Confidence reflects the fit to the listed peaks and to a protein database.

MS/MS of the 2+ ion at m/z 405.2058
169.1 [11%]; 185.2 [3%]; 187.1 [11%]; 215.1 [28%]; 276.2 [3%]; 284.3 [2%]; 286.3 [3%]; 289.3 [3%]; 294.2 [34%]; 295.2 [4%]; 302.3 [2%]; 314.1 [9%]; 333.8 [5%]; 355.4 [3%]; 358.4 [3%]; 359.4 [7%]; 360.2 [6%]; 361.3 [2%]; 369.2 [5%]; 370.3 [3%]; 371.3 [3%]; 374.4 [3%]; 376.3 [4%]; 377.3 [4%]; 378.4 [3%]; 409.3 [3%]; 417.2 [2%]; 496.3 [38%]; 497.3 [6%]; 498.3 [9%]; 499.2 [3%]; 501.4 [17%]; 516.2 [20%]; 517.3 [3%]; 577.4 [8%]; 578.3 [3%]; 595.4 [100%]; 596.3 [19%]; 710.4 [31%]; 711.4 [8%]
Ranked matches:
#1 VDVSDFK: very strong, 99%
Modifications: none | Chemical formula: C36H56N8O13 | Explained intensity: 77% | Cleavages seen: 5 of 6 | Protein match: Fatty acid desaturase (TCDM_09541, V5D5L9) | Residues: 16-22 | Species: Trypanosoma cruzi | Order not fixed by the main ion series: F6-K7
Ion assignments: a_2 at 187.1, b_2 at 215.1, y_2-H2O at 276.2, a_3 at 286.3, y_2 at 294.2, b_3 at 314.1, y_3 at 409.3, y_4 at 496.3, y_4 M+1 at 497.3, b_5-H2O at 498.3, b_5-H2O M+1 at 499.2, b_5 at 516.2, b_5 M+1 at 517.3, y_5-H2O at 577.4, y_5 at 595.4, y_5 M+1 at 596.3, y_6 at 710.4, y_6 M+1 at 711.4

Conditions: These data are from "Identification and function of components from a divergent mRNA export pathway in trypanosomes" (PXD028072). Source organism: Trypanosoma cruzi Dm28c. Cleavage enzyme: trypsin. Instrument = LTQ Orbitrap XL ETD. Expect fragment mass errors of up to 0.5 m/z.